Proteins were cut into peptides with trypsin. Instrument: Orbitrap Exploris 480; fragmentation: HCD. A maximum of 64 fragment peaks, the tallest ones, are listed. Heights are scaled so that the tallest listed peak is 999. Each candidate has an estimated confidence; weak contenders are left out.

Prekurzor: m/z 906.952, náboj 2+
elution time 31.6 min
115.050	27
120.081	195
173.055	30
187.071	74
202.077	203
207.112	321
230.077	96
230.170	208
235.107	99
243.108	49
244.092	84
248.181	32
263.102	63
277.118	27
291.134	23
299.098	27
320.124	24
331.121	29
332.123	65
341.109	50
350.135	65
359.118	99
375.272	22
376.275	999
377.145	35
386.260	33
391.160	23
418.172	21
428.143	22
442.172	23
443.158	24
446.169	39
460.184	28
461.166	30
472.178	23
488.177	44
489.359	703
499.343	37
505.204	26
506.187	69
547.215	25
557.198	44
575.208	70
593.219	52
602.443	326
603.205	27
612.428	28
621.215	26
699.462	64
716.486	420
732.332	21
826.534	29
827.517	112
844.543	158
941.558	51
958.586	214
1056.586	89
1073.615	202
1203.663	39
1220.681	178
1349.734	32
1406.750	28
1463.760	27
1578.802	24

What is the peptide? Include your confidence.
SFDGGEFDNQNLIK[TMT6plex]
Estimated probability: 99%

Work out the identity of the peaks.
| m/z | ion |
|---|---|
| 376.275 | y1+ |
| 489.359 | y2+ |
| 602.443 | y3+ |
| 716.486 | y4+ |
| 844.543 | y5+ |
| 958.586 | y6+ |
| 1073.615 | y7+ |
| 1220.681 | y8+ |
| 1349.734 | y9+ |
| 1406.750 | y10+ |
| 1463.760 | y11+ |
| 1578.802 | y12+ |
| 235.107 | b2+ |
| 350.135 | b3+ |
| 593.219 | b6+ |
| 699.462 | y4-NH3+ |
| 827.517 | y5-NH3+ |
| 941.558 | y6-NH3+ |
| 1056.586 | y7-NH3+ |
| 1203.663 | y8-NH3+ |
| 332.123 | b3-H2O+ |
| 446.169 | b5-H2O+ |
| 575.208 | b6-H2O+ |
| 207.112 | a2+ |
| 115.050 | int. GG |
| 173.055 | int. DG |
| 187.071 | int. GE |
| 230.077 | int. DN |
| 243.108 | int. NQ |
| 244.092 | int. GGE |
| 263.102 | int. FD |
| 277.118 | int. EF |
| 320.124 | int. FDG |
| 359.118 | int. DGGE |
| 377.145 | int. FDN |
| 391.160 | int. GGEF |
| 472.178 | int. DNQN |
| 505.204 | int. FDNQ |
| 506.187 | int. EFDN |
| 120.081 | Imm-F |
| 230.170 | cleaved tag |

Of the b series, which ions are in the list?
b2, b3 and b6.

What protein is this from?
oligopeptidase A (EG352_10635, A0AAD0YW62, Chryseobacterium indologenes), residues 246 to 259 (other genes whose proteins hold it: 4).

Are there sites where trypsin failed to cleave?
No missed cleavages.